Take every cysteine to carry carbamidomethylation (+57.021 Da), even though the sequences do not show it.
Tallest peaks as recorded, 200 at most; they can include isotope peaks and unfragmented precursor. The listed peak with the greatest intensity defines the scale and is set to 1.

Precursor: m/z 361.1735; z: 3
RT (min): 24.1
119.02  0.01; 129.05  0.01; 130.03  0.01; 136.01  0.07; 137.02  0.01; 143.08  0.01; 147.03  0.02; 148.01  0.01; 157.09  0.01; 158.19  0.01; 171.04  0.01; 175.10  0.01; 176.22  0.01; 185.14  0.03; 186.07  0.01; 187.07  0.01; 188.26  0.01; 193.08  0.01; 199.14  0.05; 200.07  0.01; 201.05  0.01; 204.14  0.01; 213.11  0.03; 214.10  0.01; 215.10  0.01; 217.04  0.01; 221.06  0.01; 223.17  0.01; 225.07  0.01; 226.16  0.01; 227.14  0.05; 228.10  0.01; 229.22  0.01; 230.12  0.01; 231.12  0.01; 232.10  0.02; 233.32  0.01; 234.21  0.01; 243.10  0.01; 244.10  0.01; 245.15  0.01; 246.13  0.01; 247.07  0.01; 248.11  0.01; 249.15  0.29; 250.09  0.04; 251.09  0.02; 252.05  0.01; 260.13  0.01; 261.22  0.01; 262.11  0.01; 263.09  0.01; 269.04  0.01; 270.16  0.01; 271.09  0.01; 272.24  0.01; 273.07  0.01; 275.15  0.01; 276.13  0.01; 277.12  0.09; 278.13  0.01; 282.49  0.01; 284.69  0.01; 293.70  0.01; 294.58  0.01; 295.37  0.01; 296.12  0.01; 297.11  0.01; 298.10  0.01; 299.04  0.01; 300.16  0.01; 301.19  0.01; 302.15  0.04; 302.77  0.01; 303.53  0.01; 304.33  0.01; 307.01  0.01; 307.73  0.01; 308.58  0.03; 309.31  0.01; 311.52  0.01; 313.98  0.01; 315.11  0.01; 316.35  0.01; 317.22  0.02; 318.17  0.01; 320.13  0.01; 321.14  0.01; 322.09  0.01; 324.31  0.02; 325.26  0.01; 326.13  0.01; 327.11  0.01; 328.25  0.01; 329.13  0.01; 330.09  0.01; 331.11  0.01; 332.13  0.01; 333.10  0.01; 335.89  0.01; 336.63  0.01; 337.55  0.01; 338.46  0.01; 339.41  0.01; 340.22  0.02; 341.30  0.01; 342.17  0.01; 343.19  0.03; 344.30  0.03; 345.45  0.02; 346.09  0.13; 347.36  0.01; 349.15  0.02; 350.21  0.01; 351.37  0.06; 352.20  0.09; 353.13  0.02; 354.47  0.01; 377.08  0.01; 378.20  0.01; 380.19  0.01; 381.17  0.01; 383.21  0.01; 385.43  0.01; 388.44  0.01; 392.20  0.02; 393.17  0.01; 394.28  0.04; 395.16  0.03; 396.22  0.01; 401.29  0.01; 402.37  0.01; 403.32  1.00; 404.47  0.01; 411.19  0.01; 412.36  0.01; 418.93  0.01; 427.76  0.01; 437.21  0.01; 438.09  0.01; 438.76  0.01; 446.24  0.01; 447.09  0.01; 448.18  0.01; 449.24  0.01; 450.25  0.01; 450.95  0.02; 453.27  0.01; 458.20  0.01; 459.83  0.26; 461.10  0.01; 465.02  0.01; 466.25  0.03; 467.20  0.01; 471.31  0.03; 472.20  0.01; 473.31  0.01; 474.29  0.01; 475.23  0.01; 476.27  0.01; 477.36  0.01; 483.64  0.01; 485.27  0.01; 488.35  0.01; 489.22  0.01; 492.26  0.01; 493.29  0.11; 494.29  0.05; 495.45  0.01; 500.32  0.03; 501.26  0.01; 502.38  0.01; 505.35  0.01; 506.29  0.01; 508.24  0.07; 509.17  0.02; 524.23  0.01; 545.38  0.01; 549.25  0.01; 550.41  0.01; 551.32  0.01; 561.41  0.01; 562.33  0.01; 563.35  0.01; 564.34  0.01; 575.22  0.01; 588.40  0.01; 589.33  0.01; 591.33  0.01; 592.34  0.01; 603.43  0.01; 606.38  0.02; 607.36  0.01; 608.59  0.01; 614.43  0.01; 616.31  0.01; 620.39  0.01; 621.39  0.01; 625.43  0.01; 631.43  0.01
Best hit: YIDSHAGYR (confidence 99%)
Molecular formula: C48H68N14O15
Precursor mass error: -0.2 ppm
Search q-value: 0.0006
Species: Thermaerobacillus caldiproteolyticus
Measured neutral mass: 1080.499 Da
Residues the ladder does not order: A6-R9
Peak identities:
- 249.15: a2+
- 277.12: b2+
- 302.15: y5++
- 308.58: b5++
- 346.09: y6++
- 403.32: y7++
- 459.83: y8++
- 466.25: y4+
- 467.20: y4+ iso1

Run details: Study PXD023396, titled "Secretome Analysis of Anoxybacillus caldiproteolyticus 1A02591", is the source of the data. The sample originates from Thermaerobacillus caldiproteolyticus. The sample was digested using trypsin. Fragmentation was carried out by CID, with LTQ Orbitrap Elite as the instrument. Fragment tolerance: 0.5 m/z.